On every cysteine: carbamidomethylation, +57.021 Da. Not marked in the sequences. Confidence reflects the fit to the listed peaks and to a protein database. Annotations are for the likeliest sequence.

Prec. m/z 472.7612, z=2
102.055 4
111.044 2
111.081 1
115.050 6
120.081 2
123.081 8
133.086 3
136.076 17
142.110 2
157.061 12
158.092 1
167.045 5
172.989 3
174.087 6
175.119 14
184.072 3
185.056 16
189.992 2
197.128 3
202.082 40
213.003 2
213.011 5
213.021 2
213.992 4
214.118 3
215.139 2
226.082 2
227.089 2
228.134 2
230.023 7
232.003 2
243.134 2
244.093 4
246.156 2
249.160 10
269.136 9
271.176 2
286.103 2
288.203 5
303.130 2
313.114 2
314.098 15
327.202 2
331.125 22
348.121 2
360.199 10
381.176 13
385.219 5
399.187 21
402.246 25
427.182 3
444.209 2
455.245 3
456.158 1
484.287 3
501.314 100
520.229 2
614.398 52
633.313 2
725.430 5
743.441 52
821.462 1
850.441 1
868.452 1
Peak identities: 175.119 -> y1, 288.203 -> y2, 402.246 -> y3, 501.314 -> y4, 614.398 -> y5, 743.441 -> y6, 202.082 -> b2, 331.125 -> b3, 444.209 -> b4, 158.092 -> y1-NH3, 271.176 -> y2-NH3, 385.219 -> y3-NH3, 484.287 -> y4-NH3, 725.430 -> y6-H2O, 184.072 -> b2-H2O, 185.056 -> b2-NH3, 313.114 -> b3-H2O, 314.098 -> b3-NH3, 427.182 -> b4-NH3, 174.087 -> a2, 303.130 -> a3, 214.118 -> internal VN, 215.139 -> internal EI-CO, 226.082 -> internal NE-H2O, 228.134 -> internal NI, 243.134 -> internal EI, 244.093 -> internal NE, 327.202 -> internal IVN, 102.055 -> E immonium
Matches:
  SNEIVNIR (confidence 99%)
Elemental formula: C39H69N13O14
Monoisotopic mass: 943.5087 Da
Mass error: -0.9 ppm
Backbone bonds with an ion: 6 of 7
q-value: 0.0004
Protein match: Kinesin-like protein KIF15 (KIF15, Q9NS87)
Location: 250-257
Order not shown by the fragments: S1-N2

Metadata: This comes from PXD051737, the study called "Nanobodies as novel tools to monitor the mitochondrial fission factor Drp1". Organism of origin: Homo sapiens. The sample: strain: U2OS; material: cell lysate pull-down (bound fraction); extract: nanotrap immunoprecipitation. Peptides were generated by digestion with trypsin. Measured on Q Exactive HF. The software merged each recognised isotope cluster into one peak at charge 1.